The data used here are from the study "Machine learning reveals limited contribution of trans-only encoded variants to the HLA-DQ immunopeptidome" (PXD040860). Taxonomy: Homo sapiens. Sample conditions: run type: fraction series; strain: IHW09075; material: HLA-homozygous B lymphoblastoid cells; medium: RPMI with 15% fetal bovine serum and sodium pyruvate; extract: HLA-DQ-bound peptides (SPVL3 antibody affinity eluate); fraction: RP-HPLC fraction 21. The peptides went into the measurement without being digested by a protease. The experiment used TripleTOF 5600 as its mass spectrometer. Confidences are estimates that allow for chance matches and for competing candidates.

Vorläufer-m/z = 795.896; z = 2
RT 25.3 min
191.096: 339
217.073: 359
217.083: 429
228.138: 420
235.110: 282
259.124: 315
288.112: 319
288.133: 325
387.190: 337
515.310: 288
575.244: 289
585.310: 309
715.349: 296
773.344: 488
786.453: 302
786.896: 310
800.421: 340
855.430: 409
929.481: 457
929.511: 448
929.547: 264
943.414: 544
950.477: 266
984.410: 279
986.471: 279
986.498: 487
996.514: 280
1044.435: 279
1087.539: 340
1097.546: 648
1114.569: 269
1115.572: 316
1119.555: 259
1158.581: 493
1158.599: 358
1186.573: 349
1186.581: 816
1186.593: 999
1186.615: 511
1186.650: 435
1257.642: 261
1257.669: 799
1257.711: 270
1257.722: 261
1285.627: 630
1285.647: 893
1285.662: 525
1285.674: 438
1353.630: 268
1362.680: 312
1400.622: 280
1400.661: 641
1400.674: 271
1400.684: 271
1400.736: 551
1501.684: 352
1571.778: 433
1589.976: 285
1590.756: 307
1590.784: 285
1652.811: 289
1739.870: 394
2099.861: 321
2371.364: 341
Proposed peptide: LNEDLRSWTAVDTA
Confidence in the match: almost certain
Lower-ranked matches: none
PTMs: none; Chemical formula: C68H107N19O25; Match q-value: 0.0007; From protein: HLA class I histocompatibility antigen, alpha chain E (HLA-E, P13747); Location: 147-160; Neutral mass: 1589.777 Da
Matched peaks:
y2	191.10
b2	228.14
y3-H2O	288.11
y4-H2O	387.19
b5	585.31
precursor-H2O^2	786.90
b8-H2O	996.51
a9	1087.54
b9-H2O	1097.55
b9	1115.57
y10	1119.56
a10	1158.58
b10	1186.58
a11	1257.64
b11	1285.65
b12	1400.68
b13	1501.68
precursor	1590.78